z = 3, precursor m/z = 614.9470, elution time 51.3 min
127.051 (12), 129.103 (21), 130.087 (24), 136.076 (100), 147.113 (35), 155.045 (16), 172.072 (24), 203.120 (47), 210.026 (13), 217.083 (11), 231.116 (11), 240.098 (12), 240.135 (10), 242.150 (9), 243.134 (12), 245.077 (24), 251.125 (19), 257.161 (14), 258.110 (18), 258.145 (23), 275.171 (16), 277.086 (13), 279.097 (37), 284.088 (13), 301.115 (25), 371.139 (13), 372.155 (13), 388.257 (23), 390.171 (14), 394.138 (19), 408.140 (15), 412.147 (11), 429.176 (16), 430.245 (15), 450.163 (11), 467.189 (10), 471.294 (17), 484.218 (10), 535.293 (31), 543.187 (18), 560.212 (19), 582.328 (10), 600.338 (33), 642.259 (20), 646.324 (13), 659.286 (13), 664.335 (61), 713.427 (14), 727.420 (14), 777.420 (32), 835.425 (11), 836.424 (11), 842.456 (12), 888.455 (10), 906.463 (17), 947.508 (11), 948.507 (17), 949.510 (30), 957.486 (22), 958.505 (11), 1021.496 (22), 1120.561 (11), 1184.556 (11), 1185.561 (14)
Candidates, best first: {"GNEQMVYDELEM[Oxidation]LQK": "almost certain, 99%"}
Modifications: oxidation on M12; Elemental formula: C77H123N19O29S2; Bonds covered: 13 of 14; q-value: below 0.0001; From protein: calcium/calmodulin-dependent protein kinase (FUG_LOCUS477335, A0A4E9EI19); Measured neutral mass: 1841.819 Da
Ions assigned:
147.113  y1
275.171  y2
388.257  y3
535.293  y4
664.335  y5
777.420  y6
906.463  y7
1021.496  y8
1184.556  y9
172.072  b2
301.115  b3
429.176  b4
560.212  b5
659.286  b6
129.103  y1-H2O
130.087  y1-NH3
257.161  y2-H2O
258.145  y2-NH3
471.294  y4-CH4SO
600.338  y5-CH4SO
646.324  y5-H2O
888.455  y7-H2O
957.486  y8-CH4SO
1120.561  y9-CH4SO
155.045  b2-NH3
284.088  b3-NH3
412.147  b4-NH3
543.187  b5-NH3
642.259  b6-NH3
217.083  DE-CO internal
231.116  MV internal
240.098  EQ-H2O internal
242.150  LQ internal
243.134  EL internal
245.077  DE internal
258.110  EQ internal
277.086  EM[Oxidation] internal
279.097  YD internal
372.155  NEQ internal
390.171  LEM[Oxidation] internal
408.140  YDE internal
136.076  Imm-Y
1185.561  y9 isotope

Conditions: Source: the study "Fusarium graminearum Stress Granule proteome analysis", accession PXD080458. The sample analysed here came from Fusarium graminearum. Stress granule-enriched fraction separated by SDS-PAGE; bands excised and trypsin digested; EASY-nLC-1000 with PepMap C18, 90 min gradient; Q Exactive, positive mode, data-dependent top-10 HCD. Sample conditions: extract: stress granule-enriched fraction. Proteins were cut into peptides with trypsin. Instrument | Q Exactive.